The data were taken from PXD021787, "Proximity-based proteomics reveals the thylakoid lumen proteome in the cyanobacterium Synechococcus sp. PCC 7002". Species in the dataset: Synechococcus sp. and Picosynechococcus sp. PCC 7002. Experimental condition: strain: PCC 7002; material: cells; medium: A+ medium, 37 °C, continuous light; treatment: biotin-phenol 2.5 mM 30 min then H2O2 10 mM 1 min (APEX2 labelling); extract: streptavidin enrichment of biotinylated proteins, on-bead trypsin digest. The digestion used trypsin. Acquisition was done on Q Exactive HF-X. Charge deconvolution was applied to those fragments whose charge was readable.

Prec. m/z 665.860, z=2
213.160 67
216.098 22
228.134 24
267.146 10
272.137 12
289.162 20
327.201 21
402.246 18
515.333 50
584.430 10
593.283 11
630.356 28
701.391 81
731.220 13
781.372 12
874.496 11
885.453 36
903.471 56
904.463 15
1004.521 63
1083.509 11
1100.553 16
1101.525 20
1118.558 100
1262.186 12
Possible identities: {"VINTW[+15.9949]ADILNR": "65%", "VINTW[+15.9949]ADIINR": "10%", "VLNTW[+15.9949]ADILNR": "10%"}
Measured neutral mass: 1329.705 Da
Fragment ions for the leading candidate:
| m/z | ion |
|---|---|
| 213.160 | b2 |
| 216.098 | internal NT |
| 228.134 | internal IN |
| 272.137 | y2-NH3 |
| 289.162 | y2 |
| 327.201 | b3 |
| 402.246 | y3 |
| 515.333 | y4 |
| 630.356 | y5 |
| 701.391 | y6 |
| 885.453 | y7-H2O |
| 903.471 | y7 |
| 1004.521 | y8 |
| 1100.553 | y9-H2O |
| 1101.525 | y9-NH3 |
| 1118.558 | y9 |